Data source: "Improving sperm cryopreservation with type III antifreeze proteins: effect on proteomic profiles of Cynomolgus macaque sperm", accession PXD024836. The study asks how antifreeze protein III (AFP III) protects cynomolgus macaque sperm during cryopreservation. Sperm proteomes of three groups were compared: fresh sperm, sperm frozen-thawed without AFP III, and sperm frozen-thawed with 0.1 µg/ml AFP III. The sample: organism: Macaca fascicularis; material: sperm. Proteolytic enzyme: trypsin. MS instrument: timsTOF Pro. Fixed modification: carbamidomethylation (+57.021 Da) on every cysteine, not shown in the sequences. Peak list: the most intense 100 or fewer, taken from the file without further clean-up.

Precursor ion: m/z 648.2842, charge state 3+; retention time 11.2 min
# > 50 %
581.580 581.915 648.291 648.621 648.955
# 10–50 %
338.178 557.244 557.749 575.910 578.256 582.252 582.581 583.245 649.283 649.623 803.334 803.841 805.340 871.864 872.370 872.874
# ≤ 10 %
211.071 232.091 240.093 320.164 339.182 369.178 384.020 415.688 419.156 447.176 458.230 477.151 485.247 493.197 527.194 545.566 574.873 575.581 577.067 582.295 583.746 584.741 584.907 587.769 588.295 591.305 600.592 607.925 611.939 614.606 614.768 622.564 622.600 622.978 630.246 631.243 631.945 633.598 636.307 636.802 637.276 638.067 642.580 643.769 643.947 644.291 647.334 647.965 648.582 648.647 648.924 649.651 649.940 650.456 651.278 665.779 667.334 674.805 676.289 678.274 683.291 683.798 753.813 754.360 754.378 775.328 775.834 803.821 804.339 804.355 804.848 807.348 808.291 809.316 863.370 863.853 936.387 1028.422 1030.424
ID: TVHFETDTYRDPSCSK
Chance of being right: 90%
Runners-up: none found
Mods: only the fixed ones; Cleavages seen: 8 of 15; Observed mass: 1941.831 Da; Residues the ladder does not order: E5-T6, T8-D11, P12-S13, C14-K16
Fragment annotation: y14+++ = 581.580; y14+++ iso1 = 581.915; y13++ iso1 = 803.841; y14+++ iso2 = 582.252; y13++ = 803.334; y14++ iso1 = 872.370; b3 = 338.178; y5 = 578.256; y14++ iso2 = 872.874; y14++ = 871.864; y9++ iso1 = 557.749; y9++ = 557.244; y14+++ iso3 = 582.581; b3 iso1 = 339.182; b4 = 485.247; y13++ iso2 = 804.339; b7++ = 415.688; b11++ = 683.291; b13++ = 775.328; y13++ iso3 = 804.848; y14-NH3++ = 863.370; b13++ iso1 = 775.834; b11++ iso1 = 683.798; y15+++ = 614.606; b11-NH3++ = 674.805; b3-H2O = 320.164; y10++ = 614.768